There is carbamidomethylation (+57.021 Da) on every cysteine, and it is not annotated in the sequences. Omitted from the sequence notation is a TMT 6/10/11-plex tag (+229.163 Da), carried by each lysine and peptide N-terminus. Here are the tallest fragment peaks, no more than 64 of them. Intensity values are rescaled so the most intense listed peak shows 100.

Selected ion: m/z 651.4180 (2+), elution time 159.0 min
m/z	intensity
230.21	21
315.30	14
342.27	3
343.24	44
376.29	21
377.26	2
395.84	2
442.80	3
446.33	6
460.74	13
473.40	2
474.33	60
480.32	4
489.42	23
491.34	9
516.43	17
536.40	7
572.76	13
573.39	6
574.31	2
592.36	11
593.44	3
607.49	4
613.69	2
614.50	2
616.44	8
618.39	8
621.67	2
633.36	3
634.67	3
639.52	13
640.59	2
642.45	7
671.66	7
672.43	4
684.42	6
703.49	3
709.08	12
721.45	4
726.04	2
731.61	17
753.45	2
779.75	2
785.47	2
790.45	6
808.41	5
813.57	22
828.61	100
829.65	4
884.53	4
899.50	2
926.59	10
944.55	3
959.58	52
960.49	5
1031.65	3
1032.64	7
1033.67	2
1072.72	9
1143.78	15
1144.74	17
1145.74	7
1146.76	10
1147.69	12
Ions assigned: {"y1": 376.29, "y2": 489.42, "y3": 618.39, "y4": 731.61, "y5": 828.61, "y6": 959.58, "y6^2+": 480.32, "b1": 343.24, "b2": 474.33, "b4": 684.42, "b5": 813.57, "b6": 926.59, "a1": 315.30, "a2": 446.33, "a5": 785.47, "p-H2O^2+": 642.45, "y1 isotope": 377.26, "y5 isotope": 829.65, "y6 isotope": 960.49}
Suggested sequence: IMPLELK
ID confidence: 99%
Modifications: only the fixed ones; Formula: C55[13C]8H110N10[15N]2O14S; Precursor error: +1.6 ppm; Backbone bonds with an ion: 6 of 6; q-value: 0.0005; Protein: DNA replication ATP-dependent helicase/nuclease DNA2 (DNA2, P51530); Location: 294-300; Taxon: Homo sapiens; Precursor neutral mass: 1300.821 Da

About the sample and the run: Sample from Homo sapiens. Sample details: run type: fraction series; strain: Jurkat; material: cells; health: T-cell acute lymphoblastic leukemia cell line; time: 4 hours; tmt channels: vehicle (DMSO) x3, ALV1 1 µM, ALV2 1 µM; fraction: 24. Digestion of the proteins employed trypsin. Spectra from Orbitrap Fusion Lumos, fragmentation method CID. Low-resolution MS/MS; allow 0.5 m/z on fragment masses.